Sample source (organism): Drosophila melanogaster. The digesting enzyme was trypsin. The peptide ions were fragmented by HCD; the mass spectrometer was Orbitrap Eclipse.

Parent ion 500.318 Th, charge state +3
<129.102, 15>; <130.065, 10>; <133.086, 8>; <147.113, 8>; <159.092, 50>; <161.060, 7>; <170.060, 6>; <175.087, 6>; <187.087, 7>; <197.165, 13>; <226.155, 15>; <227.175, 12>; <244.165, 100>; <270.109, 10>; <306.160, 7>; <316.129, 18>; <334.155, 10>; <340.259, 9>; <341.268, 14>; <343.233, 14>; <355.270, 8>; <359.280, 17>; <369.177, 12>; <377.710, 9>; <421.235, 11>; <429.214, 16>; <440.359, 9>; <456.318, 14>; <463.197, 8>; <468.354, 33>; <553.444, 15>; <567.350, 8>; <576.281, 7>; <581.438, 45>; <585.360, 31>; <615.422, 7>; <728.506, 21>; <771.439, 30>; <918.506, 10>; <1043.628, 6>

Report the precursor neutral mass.
The value is 1497.932 Da, the product of (m/z − 1.00728) and 3.

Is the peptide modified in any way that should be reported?
None.

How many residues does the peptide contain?
A total of 12 residues.

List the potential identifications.
KLLLIFWEIVPK
Assignment confidence: near certain, 99%

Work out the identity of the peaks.
129.10: y1-H2O
147.11: y1
159.09: imm(W)
226.16: y2-H2O
227.18: internal-LL
244.17: y2
306.16: internal-FW-CO
316.13: internal-WE
334.16: internal-FW
340.26: internal-LLL
343.23: y3
355.27: b3
377.71: y6-NH3^2
429.21: internal-WEI
440.36: a4
456.32: y4
463.20: internal-FWE
468.35: b4
553.44: a5
567.35: y5-H2O
576.28: internal-IFWE
581.44: b5
585.36: y5
728.51: b6
771.44: y6
918.51: y7
1043.63: b8

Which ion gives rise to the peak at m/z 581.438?
The peak at m/z 581.438 is the ion b5, which here means the first 5 residues (KLLLI), charge 1+.

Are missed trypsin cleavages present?
No cut occurred after K1, so the count is 1.

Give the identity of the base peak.
Peak m/z 244.165 -> y2: the last 2 residues (PK), charge 1+.

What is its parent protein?
Coatomer subunit beta (betaCOP, P45437), residues 74 to 85.